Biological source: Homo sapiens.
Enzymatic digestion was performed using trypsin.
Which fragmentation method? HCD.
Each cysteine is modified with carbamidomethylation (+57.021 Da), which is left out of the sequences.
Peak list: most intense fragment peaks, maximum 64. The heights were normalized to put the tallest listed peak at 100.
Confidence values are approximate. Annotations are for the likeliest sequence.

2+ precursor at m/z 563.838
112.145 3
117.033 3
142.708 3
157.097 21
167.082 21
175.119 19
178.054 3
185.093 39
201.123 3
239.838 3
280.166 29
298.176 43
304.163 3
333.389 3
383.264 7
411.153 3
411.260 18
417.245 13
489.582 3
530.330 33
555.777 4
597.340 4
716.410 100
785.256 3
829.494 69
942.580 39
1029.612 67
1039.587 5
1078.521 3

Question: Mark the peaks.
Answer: a2 at 157.097; b2-H2O at 167.082; y1 at 175.119; b2 at 185.093; SL internal at 201.123; b3-H2O at 280.166; b3 at 298.176; y2 at 304.163; a4 at 383.264; b4 at 411.260; y3 at 417.245; y4 at 530.330; b5 at 597.340; y5 at 716.410; y6 at 829.494; y7 at 942.580; y8 at 1029.612

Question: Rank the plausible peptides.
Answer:
1) PSLLWLLER, near certain